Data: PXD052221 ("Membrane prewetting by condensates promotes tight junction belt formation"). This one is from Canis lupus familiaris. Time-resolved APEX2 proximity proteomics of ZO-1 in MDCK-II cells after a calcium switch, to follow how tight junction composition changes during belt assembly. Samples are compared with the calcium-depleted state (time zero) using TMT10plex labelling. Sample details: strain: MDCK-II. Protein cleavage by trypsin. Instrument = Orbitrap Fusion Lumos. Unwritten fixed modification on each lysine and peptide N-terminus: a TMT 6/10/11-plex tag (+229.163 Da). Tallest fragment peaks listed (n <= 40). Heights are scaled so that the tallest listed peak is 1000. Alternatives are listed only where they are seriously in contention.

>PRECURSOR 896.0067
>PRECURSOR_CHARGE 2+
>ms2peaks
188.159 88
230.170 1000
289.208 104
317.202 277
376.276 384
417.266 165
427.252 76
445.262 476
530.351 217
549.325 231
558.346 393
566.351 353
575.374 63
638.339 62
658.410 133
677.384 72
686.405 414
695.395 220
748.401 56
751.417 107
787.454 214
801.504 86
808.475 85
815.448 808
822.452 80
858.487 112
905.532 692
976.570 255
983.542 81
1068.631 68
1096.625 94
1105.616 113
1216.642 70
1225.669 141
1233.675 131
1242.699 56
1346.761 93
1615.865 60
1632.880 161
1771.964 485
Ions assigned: cleaved tag at 230.170 | a1+ at 289.208 | b1+ at 317.202 | y1+ at 376.276 | a2+ at 417.266 | b2-H2O+ at 427.252 | b2+ at 445.262 | a3+ at 530.351 | y2-NH3+ at 549.325 | b3+ at 558.346 | y2+ at 566.351 | a4+ at 658.410 | y3-H2O+ at 677.384 | b4+ at 686.405 | y3+ at 695.395 | a5+ at 787.454 | y4+ at 808.475 | b5+ at 815.448 | y5+ at 905.532 | y6+ at 976.570 | b7+ at 983.542 | a8+ at 1068.631 | b8+ at 1096.625 | y7+ at 1105.616 | y8-NH3+ at 1216.642 | b9+ at 1225.669 | y8+ at 1233.675 | y9+ at 1346.761
Peptide call: SQLQEAPLEW(+3.99)K
Conf.: probable, 90%
Calculated monoisotopic mass: 1789.9980 Da; Precursor mass error: +0.5 ppm; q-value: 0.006; Observed mass: 1789.999 Da; Residues the ladder does not order: none